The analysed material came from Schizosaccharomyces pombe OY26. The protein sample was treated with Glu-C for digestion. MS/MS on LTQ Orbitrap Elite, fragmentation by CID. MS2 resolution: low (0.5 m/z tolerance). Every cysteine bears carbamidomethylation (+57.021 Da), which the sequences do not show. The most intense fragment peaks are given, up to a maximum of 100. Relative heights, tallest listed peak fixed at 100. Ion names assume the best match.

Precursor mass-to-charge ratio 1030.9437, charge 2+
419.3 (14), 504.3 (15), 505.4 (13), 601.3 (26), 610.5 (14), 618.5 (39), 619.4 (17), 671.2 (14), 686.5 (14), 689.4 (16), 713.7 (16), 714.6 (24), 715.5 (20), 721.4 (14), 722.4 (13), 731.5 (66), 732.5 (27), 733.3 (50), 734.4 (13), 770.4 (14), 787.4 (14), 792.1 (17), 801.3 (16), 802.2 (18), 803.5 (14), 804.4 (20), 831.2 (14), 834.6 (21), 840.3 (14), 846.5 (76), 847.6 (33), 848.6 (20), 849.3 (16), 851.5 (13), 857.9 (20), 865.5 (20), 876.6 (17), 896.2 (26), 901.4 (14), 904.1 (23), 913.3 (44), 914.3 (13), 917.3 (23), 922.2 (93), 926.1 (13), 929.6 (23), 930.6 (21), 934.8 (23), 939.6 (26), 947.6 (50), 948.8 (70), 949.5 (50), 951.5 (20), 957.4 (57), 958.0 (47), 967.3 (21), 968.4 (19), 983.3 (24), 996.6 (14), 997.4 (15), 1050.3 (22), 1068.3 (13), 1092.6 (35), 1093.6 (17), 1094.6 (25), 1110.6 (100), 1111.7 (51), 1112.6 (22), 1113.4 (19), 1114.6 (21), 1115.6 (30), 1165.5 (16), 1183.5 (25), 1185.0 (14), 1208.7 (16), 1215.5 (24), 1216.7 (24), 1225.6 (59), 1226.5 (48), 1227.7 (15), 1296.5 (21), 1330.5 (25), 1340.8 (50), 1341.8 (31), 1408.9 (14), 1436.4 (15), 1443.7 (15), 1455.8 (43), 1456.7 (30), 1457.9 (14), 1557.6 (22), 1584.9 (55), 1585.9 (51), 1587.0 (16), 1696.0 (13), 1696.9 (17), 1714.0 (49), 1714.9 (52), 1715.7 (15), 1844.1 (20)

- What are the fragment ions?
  {"721.4": "y6", "951.5": "y8 +DD", "1215.5": "y10 +TY", "1330.5": "y11 +D", "1443.7": "y12 +L", "1557.6": "y13 +N", "504.3": "b4", "618.5": "b5 +N", "731.5": "b6 +L", "846.5": "b7 +D", "947.6": "b8 +T", "1110.6": "b9 +Y", "1225.6": "b10 +D", "1340.8": "b11 +D", "1455.8": "b12 +D", "1584.9": "b13 +E", "922.2": "b15 2+ +EE", "957.4": "b16 2+ +A", "601.3": "b5-NH3", "929.6": "b8-H2O", "1208.7": "b10-NH3", "619.4": "b5 M+1", "732.5": "b6 M+1", "847.6": "b7 M+1", "1111.7": "b9 M+1", "1226.5": "b10 M+1", "1341.8": "b11 M+1", "1456.7": "b12 M+1", "1585.9": "b13 M+1"}

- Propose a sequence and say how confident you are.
  LKVYNLDTYDDDEEEAE
Estimated confidence: 99%
Other possibilities: none in contention